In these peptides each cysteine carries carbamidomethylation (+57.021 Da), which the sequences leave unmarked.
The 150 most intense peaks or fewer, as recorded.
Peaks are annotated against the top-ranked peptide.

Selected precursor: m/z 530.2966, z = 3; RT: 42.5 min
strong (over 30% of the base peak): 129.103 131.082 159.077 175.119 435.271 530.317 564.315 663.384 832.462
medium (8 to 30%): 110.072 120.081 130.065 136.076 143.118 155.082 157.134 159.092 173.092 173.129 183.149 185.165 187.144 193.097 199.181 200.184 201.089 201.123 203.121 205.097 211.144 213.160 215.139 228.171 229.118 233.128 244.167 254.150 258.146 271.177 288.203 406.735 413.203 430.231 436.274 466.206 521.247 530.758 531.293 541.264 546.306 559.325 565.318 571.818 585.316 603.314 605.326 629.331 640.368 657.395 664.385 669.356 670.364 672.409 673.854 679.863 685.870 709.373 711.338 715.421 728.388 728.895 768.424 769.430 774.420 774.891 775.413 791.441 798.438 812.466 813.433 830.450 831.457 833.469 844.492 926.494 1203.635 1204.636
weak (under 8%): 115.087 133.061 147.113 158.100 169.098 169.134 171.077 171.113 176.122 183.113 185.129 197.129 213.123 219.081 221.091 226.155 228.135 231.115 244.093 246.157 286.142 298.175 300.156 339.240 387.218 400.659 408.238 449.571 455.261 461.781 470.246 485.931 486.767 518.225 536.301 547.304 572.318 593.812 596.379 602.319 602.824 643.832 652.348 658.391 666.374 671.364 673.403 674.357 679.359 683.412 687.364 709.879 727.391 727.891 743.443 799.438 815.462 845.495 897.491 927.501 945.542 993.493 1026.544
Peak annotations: 175.119 is y(1) +R | 288.203 is y(2) +L | 435.271 is y(3) +F | 564.315 is y(4) +E | 663.384 is y(5) +V | 791.441 is y(6) +Q | 993.493 is y(8) +SD | 1203.635 is y(10) +PL | 602.319 is y(10)²⁺ | 666.374 is y(11)²⁺ +K | 159.077 is b(2) +SA | 258.146 is b(3) +V | 596.379 is b(6) +KPL | 683.412 is b(7) +S | 798.438 is b(8) +D | 926.494 is b(9) +Q | 271.177 is y(2)-NH3 | 546.306 is y(4)-H2O | 774.420 is y(6)-NH3 | 387.218 is y(6)-H2O²⁺ | 593.812 is y(10)-NH3²⁺ | 131.082 is a(2) | 298.175 is int. PLS | 339.240 is int. KPL | 413.203 is int. PLSD | 541.264 is int. PLSDQ | 120.081 is imm. F | 176.122 is y(1) iso1 | 436.274 is y(3) iso1 | 565.318 is y(4) iso1 | 602.824 is y(10)²⁺ iso1 | 664.385 is y(5) iso1 | 799.438 is b(8) iso1 | 927.501 is b(9) iso1 | 1204.636 is y(10) iso1
Top candidate: SAVKPLSDQVEFLR, 0.99
Modifications: none
Matched intensity: 36%
Bond coverage: 11 of 13
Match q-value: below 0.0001
From protein: VWA domain-containing protein (FRAAL1933, Q0RPF0)
Position in protein: 226-239
Taxon: Frankia alni
Residues whose order the peaks leave open: S1-A2, P5-L6
Probably mixed in: FGVPYEQVSLSAHR, 3+, precursor 530.61. Ions: 205.097 is b(2) | 470.246 is y(4) | 670.364 is y(6) | 769.430 is y(7) | 897.491 is y(8)

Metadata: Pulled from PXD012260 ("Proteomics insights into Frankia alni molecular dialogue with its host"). The sample derives from Frankia alni ACN14a. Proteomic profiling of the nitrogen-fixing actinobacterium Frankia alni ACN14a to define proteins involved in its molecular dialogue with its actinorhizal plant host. Sample conditions: strain: ACN14a. Protease: trypsin. Instrument | Q Exactive.